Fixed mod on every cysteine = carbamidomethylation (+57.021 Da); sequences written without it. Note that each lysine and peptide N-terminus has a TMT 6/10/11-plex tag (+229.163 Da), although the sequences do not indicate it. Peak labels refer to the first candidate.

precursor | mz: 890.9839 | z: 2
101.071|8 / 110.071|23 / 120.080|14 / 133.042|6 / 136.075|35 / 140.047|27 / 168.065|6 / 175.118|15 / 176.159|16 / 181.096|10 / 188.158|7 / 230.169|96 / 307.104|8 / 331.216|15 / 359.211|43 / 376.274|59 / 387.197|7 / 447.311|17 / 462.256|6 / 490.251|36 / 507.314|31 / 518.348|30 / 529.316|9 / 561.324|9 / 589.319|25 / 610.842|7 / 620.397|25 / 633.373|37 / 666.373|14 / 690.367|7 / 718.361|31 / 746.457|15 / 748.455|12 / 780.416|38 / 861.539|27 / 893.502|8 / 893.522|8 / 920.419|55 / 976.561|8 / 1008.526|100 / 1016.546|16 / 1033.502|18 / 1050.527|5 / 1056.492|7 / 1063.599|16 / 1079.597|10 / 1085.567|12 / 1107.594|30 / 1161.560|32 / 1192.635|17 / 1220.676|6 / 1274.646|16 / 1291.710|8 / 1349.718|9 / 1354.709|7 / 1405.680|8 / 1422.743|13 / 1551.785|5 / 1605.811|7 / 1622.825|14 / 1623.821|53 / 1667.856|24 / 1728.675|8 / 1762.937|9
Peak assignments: 230.169 = cleaved tag, 376.274 = y_1, 920.419 = b_6, 359.211 = b_1, 490.251 = b_2, 1161.560 = b_8, 507.314 = y_2, 718.361 = b_4, 861.539 = y_5, 620.397 = y_3, 589.319 = b_3, 1033.502 = b_7, 1192.635 = y_8, 1274.646 = b_9, 1063.599 = y_7, 331.216 = a_1, 1422.743 = y_10, 748.455 = y_4, 561.324 = a_3, 1291.710 = y_9, 101.071 = immonium Q, 1405.680 = b_10, 976.561 = y_6, 690.367 = a_4, 462.256 = a_2
Suggested sequence: EMVESDLQLMK
How sure: 0.99
Modified residues: only the fixed ones; Formula: C71[13C]8H135N15[15N]2O24S2; Backbone bonds with an ion: 10 of 10; Organism: Nematostella vectensis; Observed mass: 1779.953 Da

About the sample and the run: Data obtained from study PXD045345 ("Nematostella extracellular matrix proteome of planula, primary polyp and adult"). Sample source (organism): Nematostella vectensis. Sample details: material: decellularized mesoglea (extracellular matrix). Protease for the digest: trypsin. The instrument was Q Exactive.